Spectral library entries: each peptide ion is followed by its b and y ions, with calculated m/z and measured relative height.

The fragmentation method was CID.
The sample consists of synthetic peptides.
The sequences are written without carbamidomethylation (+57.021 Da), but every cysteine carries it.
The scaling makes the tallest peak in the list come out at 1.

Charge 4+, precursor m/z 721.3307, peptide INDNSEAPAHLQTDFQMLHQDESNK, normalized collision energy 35
```
228.134   0.061 [b2]
239.119   0.002 [y4++]
261.156   0.004 [y2]
286.463   0.001 [y7+++]
324.158   0.001 [y8+++]
343.161   0.053 [b3]
348.188   0.028 [y3]
360.662   0.001 [y6++]
410.524   0.003 [y10+++]
429.191   0.031 [y7++]
457.204   0.035 [b4]
459.547   0.021 [y11+++]
477.230   0.057 [y4]
485.733   0.003 [y8++]
497.889   0.004 [y12+++]
525.236   0.020 [b10++]
531.572   0.003 [y13+++]
544.236   0.031 [b5]
551.253   0.014 [y9++]
574.258   0.004 [y14+++]
592.257   0.028 [y5]
611.953   0.011 [y15+++]
615.283   0.014 [y10++]
657.639   0.054 [y16+++]
673.279   0.042 [b6]
688.817   0.199 [y11++]
721.669   0.003 [b19+++]
737.348   1.000 [y19+++]
744.316   0.049 [b7]
746.330   0.031 [y12++]
753.845   0.017 [b14++]
764.355   0.015 [b20+++]
780.362   0.514 [y20+++]
796.854   0.058 [y13++]
827.379   0.003 [b15++]
845.712   0.029 [b22+++]
857.375   0.055 [y7]
860.883   0.076 [y14++]
874.722   0.054 [b23+++]
891.408   0.033 [b16++]
912.406   0.113 [b9]
912.737   0.113 [b24+++]
917.425   0.054 [y15++]
956.928   0.018 [b17++]
970.459   0.020 [y8]
985.955   0.020 [y16++]
1013.470   0.008 [b18++]
1049.465   0.006 [b10]
1070.000   0.199 [y18++]
1101.499   0.009 [y9]
1105.518   0.077 [y19++]
1162.549   0.003 [b11]
1170.040   0.027 [y20++]
1203.543   0.002 [b21++]
1213.556   0.022 [y21++]
1229.558   0.005 [y10]
1290.607   0.001 [b12]
1328.091   0.001 [y23++]
1376.626   0.004 [y11]
1491.653   0.001 [y12]
1592.701   0.002 [y13]
1781.809   0.001 [b16]
1833.844   0.001 [y15]
```

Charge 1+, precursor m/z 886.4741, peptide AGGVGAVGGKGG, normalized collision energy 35
```
261.156   0.021 [y3]
285.156   0.035 [b4]
318.177   0.028 [y4]
342.177   0.227 [b5]
375.199   0.330 [y5]
413.214   0.302 [b6]
474.267   0.324 [y6]
512.283   0.319 [b7]
545.304   0.153 [y7]
569.304   0.174 [b8]
602.326   0.403 [y8]
626.326   0.319 [b9]
701.394   0.177 [y9]
754.421   1.000 [b10]
758.416   0.421 [y10]
811.442   0.824 [b11]
815.437   0.063 [y11]
```

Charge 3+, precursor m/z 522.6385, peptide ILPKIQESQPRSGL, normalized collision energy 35
```
189.123   0.001 [y2]
227.175   0.070 [b2]
265.158   0.006 [y5++]
276.155   0.001 [y3]
283.207   0.001 [b5++]
324.228   0.001 [b3]
329.188   0.001 [y6++]
347.237   0.001 [b6++]
372.704   0.003 [y7++]
411.758   0.002 [b7++]
432.257   0.001 [y4]
437.225   0.001 [y8++]
452.323   0.001 [b4]
455.274   0.006 [b8++]
501.254   0.004 [y9++]
529.309   0.050 [y5]
565.407   0.001 [b5]
567.830   0.001 [b10++]
621.844   0.001 [y11++]
645.880   0.001 [b11++]
657.368   0.007 [y6]
670.370   1.000 [y12++]
689.396   0.001 [b12++]
693.466   0.002 [b6]
717.907   0.010 [b13++]
726.912   0.008 [y13++]
744.400   0.002 [y7]
822.508   0.003 [b7]
873.442   0.001 [y8]
909.540   0.001 [b8]
1037.599   0.002 [b9]
1114.585   0.001 [y10]
```

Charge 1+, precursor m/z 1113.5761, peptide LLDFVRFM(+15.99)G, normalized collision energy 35
```
342.202   0.009 [b3]
370.143   0.012 [y3]
489.271   0.022 [b4]
526.244   0.007 [y4]
588.339   0.036 [b5]
625.313   0.009 [y5]
744.440   0.238 [b6]
772.381   1.000 [y6]
887.408   0.071 [y7]
891.509   0.069 [b7]
1000.492   0.008 [y8]
1038.544   0.081 [b8]
```

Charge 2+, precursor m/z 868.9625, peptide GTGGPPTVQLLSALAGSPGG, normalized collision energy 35
```
273.119   0.008 [b4]
317.146   0.135 [y4]
370.172   0.024 [b5]
374.167   0.189 [y5]
445.204   0.217 [y6]
467.225   0.011 [b6]
558.288   0.182 [y7]
568.273   0.041 [b7]
629.325   0.102 [y8]
667.341   0.132 [b8]
716.357   0.439 [y9]
795.400   0.116 [b9]
829.441   0.176 [y10]
908.484   0.128 [b10]
942.525   0.101 [y11]
1021.568   0.435 [b11]
1070.584   0.253 [y12]
1108.600   0.106 [b12]
1169.652   0.041 [y13]
1179.637   0.175 [b13]
1270.700   0.005 [y14]
1292.721   0.438 [b14]
1363.758   0.896 [b15]
1367.753   0.008 [y15]
1420.779   0.254 [b16]
1464.806   0.032 [y16]
1507.812   1.000 [b17]
```

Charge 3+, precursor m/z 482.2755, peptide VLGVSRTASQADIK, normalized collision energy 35
```
147.113   0.020 [y1]
188.116   0.001 [y3++]
213.160   0.970 [b2]
223.634   0.001 [y4++]
260.197   0.326 [y2]
270.181   0.087 [b3]
287.663   0.006 [y5++]
331.179   0.025 [y6++]
357.219   0.017 [b7++]
366.698   0.006 [y7++]
369.250   0.142 [b4]
375.224   0.013 [y3]
392.737   0.115 [b8++]
417.222   0.007 [y8++]
436.253   0.019 [b9++]
446.261   0.036 [y4]
456.282   0.013 [b5]
495.272   0.034 [y9++]
500.283   0.037 [b10++]
535.801   0.026 [b11++]
538.788   0.622 [y10++]
574.320   0.027 [y5]
588.323   0.239 [y11++]
593.315   0.343 [b12++]
612.383   0.016 [b6]
649.857   0.018 [b13++]
661.352   0.125 [y6]
673.375   1.000 [y13++]
713.430   0.010 [b7]
732.389   0.018 [y7]
784.468   0.031 [b8]
833.436   0.008 [y8]
871.500   0.007 [b9]
1070.595   0.001 [b11]
```

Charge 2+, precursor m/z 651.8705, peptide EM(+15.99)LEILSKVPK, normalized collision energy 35
```
244.166   0.824 [y2]
277.085   0.153 [b2]
336.226   0.007 [y6++]
343.234   0.314 [y3]
390.169   0.076 [b3]
457.289   0.038 [y8++]
471.329   0.099 [y4]
480.757   0.037 [b8++]
513.832   0.091 [y9++]
519.212   0.111 [b4]
530.291   0.032 [b9++]
558.361   0.539 [y5]
578.818   0.091 [b10++]
587.349   0.354 [y10++]
632.296   0.220 [b5]
671.445   0.562 [y6]
745.380   0.161 [b6]
784.529   0.491 [y7]
832.412   0.110 [b7]
913.572   0.286 [y8]
960.507   0.230 [b8]
1026.656   0.557 [y9]
1059.575   1.000 [b9]
1156.628   0.059 [b10]
1173.691   0.044 [y10]
```

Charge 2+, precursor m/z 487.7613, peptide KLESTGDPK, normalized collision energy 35
```
147.113   0.014 [y1]
242.186   0.005 [b2]
244.166   0.537 [y2]
308.669   0.001 [b6++]
359.193   0.005 [y3]
366.182   0.002 [b7++]
367.172   0.004 [y7++]
416.214   0.004 [y4]
458.261   0.002 [b4]
517.262   0.003 [y5]
559.309   0.008 [b5]
604.294   0.010 [y6]
616.330   0.003 [b6]
731.357   1.000 [b7]
733.336   0.032 [y7]
828.410   0.002 [b8]
846.420   0.018 [y8]
```

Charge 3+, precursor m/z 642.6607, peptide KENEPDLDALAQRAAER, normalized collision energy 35
```
251.119   0.001 [b4++]
258.145   0.018 [b2]
299.645   0.001 [b5++]
301.672   0.004 [y5++]
304.162   0.006 [y2]
357.159   0.006 [b6++]
365.701   0.004 [y6++]
372.188   0.006 [b3]
375.199   0.009 [y3]
401.220   0.010 [y7++]
446.236   0.026 [y4]
457.762   0.011 [y8++]
471.214   0.003 [b8++]
493.281   0.553 [y9++]
501.230   0.040 [b4]
506.733   0.005 [b9++]
550.794   0.042 [y10++]
563.275   0.007 [b10++]
598.283   0.021 [b5]
602.337   0.003 [y5]
607.336   0.290 [y11++]
662.823   0.003 [b12++]
664.849   0.043 [y12++]
713.310   0.783 [b6]
713.376   0.783 [y13++]
730.395   0.005 [y6]
740.873   0.031 [b13++]
776.392   0.009 [b14++]
777.897   0.156 [y14++]
801.433   0.002 [y7]
826.394   0.128 [b7]
834.919   0.847 [y15++]
876.432   0.119 [b16++]
899.440   1.000 [y16++]
914.517   0.003 [y8]
941.421   0.122 [b8]
985.554   0.026 [y9]
1012.458   0.016 [b9]
1100.581   0.001 [y10]
1125.542   0.008 [b10]
1196.579   0.003 [b11]
1213.665   0.001 [y11]
1324.638   0.001 [b12]
```

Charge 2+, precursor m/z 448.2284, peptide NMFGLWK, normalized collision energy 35
```
147.113   0.018 [y1]
246.091   0.254 [b2]
252.152   0.001 [y4++]
325.687   0.004 [y5++]
333.192   0.045 [y2]
391.207   0.045 [y6++]
393.159   0.097 [b3]
503.298   0.186 [y4]
563.265   0.016 [b5]
650.366   1.000 [y5]
749.344   0.021 [b6]
781.407   0.024 [y6]
```

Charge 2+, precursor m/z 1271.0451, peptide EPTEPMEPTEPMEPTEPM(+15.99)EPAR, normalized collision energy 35
```
457.193   0.017 [b4]
472.251   0.015 [y4]
554.246   0.001 [b5]
619.287   0.006 [y5]
652.286   0.098 [y11++]
685.286   0.152 [b6]
716.340   0.290 [y6]
765.334   0.002 [y13++]
814.329   0.164 [b7]
845.382   0.028 [y7]
864.384   0.093 [y15++]
911.382   0.003 [b8]
928.906   0.038 [y16++]
946.430   0.010 [y8]
994.426   0.023 [y17++]
1012.429   0.058 [b9]
1042.952   0.306 [y18++]
1043.483   1.000 [y9]
1107.474   0.053 [y19++]
1141.472   0.208 [b10]
1157.997   0.046 [y20++]
1172.525   0.091 [y10]
1206.524   0.020 [y21++]
1303.566   0.017 [y11]
1369.565   0.036 [b12]
1400.618   0.926 [y12]
1498.608   0.122 [b13]
1529.661   0.079 [y13]
1595.660   0.001 [b14]
1630.709   0.019 [y14]
1696.708   0.005 [b15]
1727.761   0.791 [y15]
1825.751   0.070 [b16]
1856.804   0.066 [y16]
1922.803   0.001 [b17]
1987.845   0.006 [y17]
```

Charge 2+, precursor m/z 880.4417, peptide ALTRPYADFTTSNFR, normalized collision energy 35
```
286.176   0.004 [b3]
322.187   0.013 [y2]
387.219   0.003 [b7++]
436.230   0.010 [y3]
442.277   0.104 [b4]
494.230   0.010 [y8++]
518.267   0.012 [b9++]
523.262   0.022 [y4]
539.330   0.003 [b5]
568.790   0.005 [b10++]
611.280   0.009 [y10++]
624.310   0.032 [y5]
659.807   0.032 [y11++]
702.393   0.023 [b6]
719.852   0.010 [b13++]
725.358   0.046 [y6]
737.857   0.024 [y12++]
773.430   0.046 [b7]
788.381   0.033 [y13++]
793.386   0.025 [b14++]
844.923   0.033 [y14++]
872.426   1.000 [y7]
888.457   0.773 [b8]
987.453   0.070 [y8]
1035.526   0.059 [b9]
1058.490   0.060 [y9]
1136.573   0.058 [b10]
1221.553   0.027 [y10]
1237.621   0.030 [b11]
1318.606   0.525 [y11]
1324.653   0.027 [b12]
1438.696   0.068 [b13]
1585.765   0.067 [b14]
```

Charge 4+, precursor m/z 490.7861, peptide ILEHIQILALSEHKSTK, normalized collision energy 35
```
147.113   0.003 [y1]
155.101   0.002 [y4+++]
227.175   0.078 [b2]
232.147   0.001 [y4++]
247.142   0.003 [b4++]
248.160   0.007 [y2]
272.812   0.002 [y7+++]
300.677   0.021 [y5++]
303.684   0.005 [b5++]
310.507   0.004 [y8+++]
334.186   0.007 [y9+++]
335.193   0.010 [y3]
356.218   0.014 [b3]
365.198   0.004 [y6++]
367.713   0.046 [b6++]
371.880   0.027 [y10+++]
408.714   0.037 [y7++]
409.575   0.015 [y11+++]
424.255   0.045 [b7++]
452.261   0.017 [y12+++]
463.287   0.034 [y4]
465.256   0.072 [y8++]
480.797   0.022 [b8++]
493.277   0.002 [b4]
500.775   0.087 [y9++]
516.316   0.017 [b9++]
535.642   0.097 [y14+++]
542.651   0.024 [b14+++]
557.317   0.108 [y10++]
571.661   0.010 [b15+++]
572.858   1.000 [b10++]
578.656   0.802 [y15+++]
600.346   0.031 [y5]
605.344   0.068 [b16+++]
606.361   0.044 [b5]
613.859   0.155 [y11++]
616.351   0.414 [y16+++]
616.374   0.414 [b11++]
677.888   0.062 [y12++]
729.389   0.007 [y6]
734.420   0.109 [b6]
734.430   0.109 [y13++]
749.425   0.002 [b13++]
813.472   0.002 [b14++]
816.421   0.019 [y7]
847.504   0.049 [b7]
867.481   0.003 [y15++]
907.512   0.001 [b16++]
929.505   0.002 [y8]
960.588   0.004 [b8]
1000.542   0.004 [y9]
1031.625   0.004 [b9]
```